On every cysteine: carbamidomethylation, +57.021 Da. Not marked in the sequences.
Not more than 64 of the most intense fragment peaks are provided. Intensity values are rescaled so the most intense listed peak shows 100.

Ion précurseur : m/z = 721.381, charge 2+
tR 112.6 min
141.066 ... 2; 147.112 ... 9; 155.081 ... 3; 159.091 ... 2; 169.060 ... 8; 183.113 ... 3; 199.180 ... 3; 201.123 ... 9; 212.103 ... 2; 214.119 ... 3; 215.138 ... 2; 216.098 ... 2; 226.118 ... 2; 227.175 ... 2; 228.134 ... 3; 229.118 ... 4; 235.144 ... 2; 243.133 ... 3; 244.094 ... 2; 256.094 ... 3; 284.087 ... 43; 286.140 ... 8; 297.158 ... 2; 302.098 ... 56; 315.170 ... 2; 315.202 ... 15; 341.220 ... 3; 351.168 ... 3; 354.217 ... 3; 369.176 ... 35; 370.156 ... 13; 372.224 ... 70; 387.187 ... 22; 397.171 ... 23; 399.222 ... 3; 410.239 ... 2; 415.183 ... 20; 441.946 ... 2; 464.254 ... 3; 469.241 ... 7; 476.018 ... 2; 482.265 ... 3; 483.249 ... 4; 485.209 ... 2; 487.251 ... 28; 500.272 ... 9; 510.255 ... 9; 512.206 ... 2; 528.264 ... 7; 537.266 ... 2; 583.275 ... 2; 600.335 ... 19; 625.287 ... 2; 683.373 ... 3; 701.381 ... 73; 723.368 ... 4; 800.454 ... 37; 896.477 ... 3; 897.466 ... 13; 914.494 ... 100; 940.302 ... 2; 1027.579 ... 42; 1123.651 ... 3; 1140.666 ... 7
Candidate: EGDLLNVTLDGPAK
Assignment confidence: 0.99
PTMs: none | Molecular formula: C62H104N16O23 | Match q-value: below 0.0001 | From protein: Flagellar biosynthesis protein FlgH (B9G79_15705, A0A1Z3NBR5) | Organism: Bdellovibrio bacteriovorus | Order not fixed by the main ion series: E1-D3, P12-A13
Peaks accounted for:
ion	m/z
y1	147.11
internal GP	155.08
b2-H2O	169.06
internal LL-CO	199.18
y2-NH3	201.12
internal NV	214.12
internal TL	215.14
internal GPA	226.12
internal LL	227.18
internal LN	228.13
internal DL	229.12
b3-H2O	284.09
internal GDL	286.14
b3	302.10
y3	315.20
internal LLN	341.22
y4	372.22
a4	387.19
b4-H2O	397.17
internal GDLL	399.22
b4	415.18
y5-H2O	469.24
y5	487.25
a5	500.27
b5-H2O	510.26
b5	528.26
y6	600.34
b6-NH3	625.29
y7-H2O	683.37
y7	701.38
b7-H2O	723.37
y8	800.45
y9-H2O	896.48
y9-NH3	897.47
y9	914.49
y10	1027.58
y11	1140.67

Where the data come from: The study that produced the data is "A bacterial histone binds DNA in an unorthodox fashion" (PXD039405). Sample details: organism: Bdellovibrio bacteriovorus; material: cells; extract: whole cell extract; method: Q Exactive, HCD, 120 min gradient. The proteins underwent trypsin digestion. Fragmentation technique: HCD.